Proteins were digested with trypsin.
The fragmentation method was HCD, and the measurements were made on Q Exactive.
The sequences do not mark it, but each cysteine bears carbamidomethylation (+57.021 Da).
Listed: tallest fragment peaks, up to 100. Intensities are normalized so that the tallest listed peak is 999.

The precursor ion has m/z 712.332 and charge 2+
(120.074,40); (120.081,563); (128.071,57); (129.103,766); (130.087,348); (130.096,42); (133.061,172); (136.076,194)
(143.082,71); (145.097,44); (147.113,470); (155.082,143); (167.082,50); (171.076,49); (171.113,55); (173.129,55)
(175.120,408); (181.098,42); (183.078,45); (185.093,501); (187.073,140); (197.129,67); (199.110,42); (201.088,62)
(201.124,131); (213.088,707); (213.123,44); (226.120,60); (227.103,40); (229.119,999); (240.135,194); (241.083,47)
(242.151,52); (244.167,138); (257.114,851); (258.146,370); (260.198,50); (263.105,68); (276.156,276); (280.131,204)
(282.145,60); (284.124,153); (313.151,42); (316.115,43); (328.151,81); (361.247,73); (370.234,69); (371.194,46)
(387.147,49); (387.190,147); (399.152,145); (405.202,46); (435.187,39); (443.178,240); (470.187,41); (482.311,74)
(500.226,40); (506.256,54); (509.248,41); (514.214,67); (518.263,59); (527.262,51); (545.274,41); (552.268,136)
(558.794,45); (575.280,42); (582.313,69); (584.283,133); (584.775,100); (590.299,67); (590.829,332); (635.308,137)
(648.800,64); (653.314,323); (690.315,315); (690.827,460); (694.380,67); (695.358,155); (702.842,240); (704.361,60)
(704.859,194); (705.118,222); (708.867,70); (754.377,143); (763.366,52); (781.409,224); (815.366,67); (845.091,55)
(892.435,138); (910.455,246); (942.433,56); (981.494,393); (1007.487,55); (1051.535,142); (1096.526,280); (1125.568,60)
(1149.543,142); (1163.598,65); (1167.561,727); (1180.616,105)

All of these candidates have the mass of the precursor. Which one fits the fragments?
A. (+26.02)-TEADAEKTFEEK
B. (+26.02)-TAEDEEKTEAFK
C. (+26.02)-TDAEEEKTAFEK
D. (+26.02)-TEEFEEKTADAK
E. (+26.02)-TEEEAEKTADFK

A, sequence (+26.02)-TEADAEKTFEEK. Matched ions (b and y): 17 for A, 8 for B, 6 for C, 6 for D and 6 for E.

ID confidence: high, 90%
Fragment ions:
120.081 immonium F
128.071 b1
129.103 y1-18
130.087 y1-17
147.113 y1
183.078 internal EA-18
187.073 internal AD
201.088 internal EA
229.119 a2
257.114 b2
258.146 y2-18
276.156 y2
316.115 internal EAD
328.151 b3
387.190 y3-18
405.202 y3
443.178 b4
514.214 b5
552.268 y4
575.280 y10-18^2
584.283 y10^2
635.308 y5-18
648.800 y11^2
653.314 y5
781.409 y6
892.435 y7-18
910.455 y7
981.494 y8
1096.526 y9
1149.543 y10-18
1167.561 y10